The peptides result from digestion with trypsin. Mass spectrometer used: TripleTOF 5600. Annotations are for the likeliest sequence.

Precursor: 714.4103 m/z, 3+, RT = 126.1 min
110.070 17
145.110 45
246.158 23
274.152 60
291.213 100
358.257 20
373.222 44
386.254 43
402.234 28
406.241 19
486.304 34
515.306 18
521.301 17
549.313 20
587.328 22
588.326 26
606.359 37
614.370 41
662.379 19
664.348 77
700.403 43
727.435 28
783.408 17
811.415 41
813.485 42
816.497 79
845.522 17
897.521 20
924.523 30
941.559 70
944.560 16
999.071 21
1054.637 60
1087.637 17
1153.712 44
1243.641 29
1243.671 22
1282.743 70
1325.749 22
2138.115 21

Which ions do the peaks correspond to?
145.110 [intact tag], 291.213 [y1], 358.257 [a3], 386.254 [b3], 406.241 [y2], 549.313 [b4], 606.359 [y4], 664.348 [b5], 811.415 [b6], 816.497 [y6], 1325.749 [b9]

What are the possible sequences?
[iTRAQ4plex]-LGAYDFIEK[iTRAQ4plex]PLSLDK[iTRAQ4plex], almost certain, 99%
Likely also present: [iTRAQ4plex]-EVLQLLGNLQR [z=2] - 373.222 [b2], 486.304 [b3], 587.328 [y5], 941.559 [y8], 1054.637 [y9], 1153.712 [y10]